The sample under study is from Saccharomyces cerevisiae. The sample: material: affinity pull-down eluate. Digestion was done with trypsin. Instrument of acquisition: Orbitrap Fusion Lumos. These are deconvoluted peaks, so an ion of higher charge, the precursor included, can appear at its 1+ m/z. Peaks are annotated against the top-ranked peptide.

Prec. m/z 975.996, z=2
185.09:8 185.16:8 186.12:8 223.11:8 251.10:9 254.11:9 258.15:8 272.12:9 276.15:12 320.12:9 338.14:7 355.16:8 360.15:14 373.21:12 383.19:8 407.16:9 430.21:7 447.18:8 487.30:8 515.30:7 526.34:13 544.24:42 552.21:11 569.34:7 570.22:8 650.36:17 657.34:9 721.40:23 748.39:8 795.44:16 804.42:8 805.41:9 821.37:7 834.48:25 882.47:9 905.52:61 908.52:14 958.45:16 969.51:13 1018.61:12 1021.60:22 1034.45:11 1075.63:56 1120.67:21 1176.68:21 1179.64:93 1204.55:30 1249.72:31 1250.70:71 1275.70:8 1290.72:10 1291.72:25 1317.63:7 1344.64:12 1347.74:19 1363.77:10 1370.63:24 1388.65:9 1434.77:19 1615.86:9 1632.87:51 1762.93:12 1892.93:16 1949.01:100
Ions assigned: y10 (1179.64), y6 (795.44), y8 (969.51), y12 (1363.77), b2 (251.10), b3-H2O (320.12), y7 (882.47), b4-H2O (407.16), a2 (223.11), b5-H2O (570.22), y2-NH3 (258.15), b3 (338.14)
Sequence: SYSSYIAPISSPLFYQK (firm, 99%)
Theoretical neutral mass: 1949.9775 Da | Backbone bonds with an ion: 7 of 16 | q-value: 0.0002 | Protein: Protein arginine N-methyltransferase HSL7 (HSL7, P38274) | Residues: 496-512 | Taxon: Saccharomyces cerevisiae | Measured neutral mass: 1949.977 Da | Order taken from the database: S1-Y2, S4-Y5, I6-A7, P8-I9, P12-K17